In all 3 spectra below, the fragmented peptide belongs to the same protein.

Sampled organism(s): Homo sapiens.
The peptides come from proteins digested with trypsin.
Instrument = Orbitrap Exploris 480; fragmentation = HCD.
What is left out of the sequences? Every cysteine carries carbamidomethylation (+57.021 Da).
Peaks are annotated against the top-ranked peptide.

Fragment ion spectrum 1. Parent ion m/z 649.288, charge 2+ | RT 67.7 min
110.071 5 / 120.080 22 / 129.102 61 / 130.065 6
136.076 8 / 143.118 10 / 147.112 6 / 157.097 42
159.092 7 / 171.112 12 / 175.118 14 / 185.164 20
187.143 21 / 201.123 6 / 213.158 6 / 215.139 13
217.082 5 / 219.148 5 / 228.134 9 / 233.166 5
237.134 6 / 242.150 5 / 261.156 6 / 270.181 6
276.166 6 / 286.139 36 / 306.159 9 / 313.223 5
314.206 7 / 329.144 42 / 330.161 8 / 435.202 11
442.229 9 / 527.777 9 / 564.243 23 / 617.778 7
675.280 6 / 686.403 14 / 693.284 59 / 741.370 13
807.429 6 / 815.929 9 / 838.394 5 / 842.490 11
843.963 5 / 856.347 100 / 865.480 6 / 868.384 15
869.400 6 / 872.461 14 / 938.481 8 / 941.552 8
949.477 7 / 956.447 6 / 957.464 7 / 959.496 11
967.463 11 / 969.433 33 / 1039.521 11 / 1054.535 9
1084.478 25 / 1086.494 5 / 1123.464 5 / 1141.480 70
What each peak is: y6 (856.347), y9 (1141.480), a1 (129.102), y5 (693.284), b1 (157.097), b3 (329.144), int(GDL) (286.139), y7 (969.433), y4 (564.243), y1 (175.118), y3 (435.202), y2 (306.159), b4 (442.229), imm(Y) (136.076), y5-H2O (675.280), b9 (1123.464)
What it could be: {"[Carbamyl]-LGDLYEEEMR": 0.90}

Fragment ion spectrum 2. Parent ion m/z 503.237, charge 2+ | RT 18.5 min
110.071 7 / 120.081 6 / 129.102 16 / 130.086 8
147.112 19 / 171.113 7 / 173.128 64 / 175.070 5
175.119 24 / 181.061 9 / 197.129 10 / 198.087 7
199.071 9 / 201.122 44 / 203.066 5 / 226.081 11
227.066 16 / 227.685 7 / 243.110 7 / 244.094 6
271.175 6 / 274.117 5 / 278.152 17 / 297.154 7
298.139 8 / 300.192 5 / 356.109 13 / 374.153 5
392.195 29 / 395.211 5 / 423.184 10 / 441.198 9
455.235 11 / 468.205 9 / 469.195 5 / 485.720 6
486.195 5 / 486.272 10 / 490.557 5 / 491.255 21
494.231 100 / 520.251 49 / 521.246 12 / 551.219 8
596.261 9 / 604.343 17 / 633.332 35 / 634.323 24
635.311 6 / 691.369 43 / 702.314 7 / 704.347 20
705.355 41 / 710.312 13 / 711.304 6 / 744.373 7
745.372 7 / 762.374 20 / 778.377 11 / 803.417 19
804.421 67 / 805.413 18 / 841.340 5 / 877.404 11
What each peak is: precursor-H2O++ (494.231), y4 (520.251), y5 (633.332), y3 (392.195), y6 (762.374), y1 (147.112), y2 (278.152), b2-NH3 (227.066), y1-H2O (129.102), b6-H2O (710.312), b3-NH3 (356.109), y7 (877.404), b2-H2O (226.081), b5-H2O (596.261), b4-H2O (468.205), y1-NH3 (130.086), y6-H2O (744.373), b2 (244.094), b7-H2O (841.340), b4-NH3 (469.195)
What it could be: {"QDEIQNMK": 0.99}

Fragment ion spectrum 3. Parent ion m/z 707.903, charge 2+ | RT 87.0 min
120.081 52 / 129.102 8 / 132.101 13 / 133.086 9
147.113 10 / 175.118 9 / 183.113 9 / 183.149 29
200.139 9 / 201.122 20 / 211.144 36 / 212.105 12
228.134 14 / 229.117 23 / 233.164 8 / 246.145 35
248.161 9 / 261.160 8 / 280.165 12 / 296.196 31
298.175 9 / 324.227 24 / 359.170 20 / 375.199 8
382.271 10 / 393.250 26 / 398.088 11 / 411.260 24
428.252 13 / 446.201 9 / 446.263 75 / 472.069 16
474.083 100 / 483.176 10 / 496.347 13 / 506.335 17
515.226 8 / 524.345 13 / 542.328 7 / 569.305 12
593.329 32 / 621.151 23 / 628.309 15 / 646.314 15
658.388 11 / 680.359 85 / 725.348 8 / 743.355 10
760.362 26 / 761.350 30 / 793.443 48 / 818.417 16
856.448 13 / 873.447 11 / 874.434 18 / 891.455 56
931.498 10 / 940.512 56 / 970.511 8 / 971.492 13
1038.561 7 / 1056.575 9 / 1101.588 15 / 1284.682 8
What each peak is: y6 (680.359), y4 (446.263), y8 (891.455), imm(F) (120.081), int(LP) (211.144), y2 (246.145), b3-H2O (296.196), int(LP-CO) (183.149), b4-H2O (393.250), int(LPL) (324.227), b4 (411.260), y2-NH3 (229.117), int(PNF) (359.170), b2 (201.122), y8-NH3 (874.434), b5-H2O (506.335), int(PNFSSL) (646.314), y10 (1101.588), y2-H2O (228.134), a5 (496.347), y1 (132.101), y4-H2O (428.252), b5 (524.345), int(PLPNF) (569.305), int(SLP-H2O) (280.165), int(PN) (212.105), y8-H2O (873.447), b10 (1056.575), b2-H2O (183.113), int(SLP) (298.175), int(PNFS) (446.201), y12-NH3 (1284.682), b10-H2O (1038.561)
What it could be: {"ISLPLPNFSSLNL": 0.99}

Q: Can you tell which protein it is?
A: Vimentin (VIM, P08670).

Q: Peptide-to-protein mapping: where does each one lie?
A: LGDLYEEEMR (146-155), QDEIQNMK (366-373), ISLPLPNFSSLNL (411-423).

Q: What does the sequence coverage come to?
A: 31 of 466 amino acid residues (7%).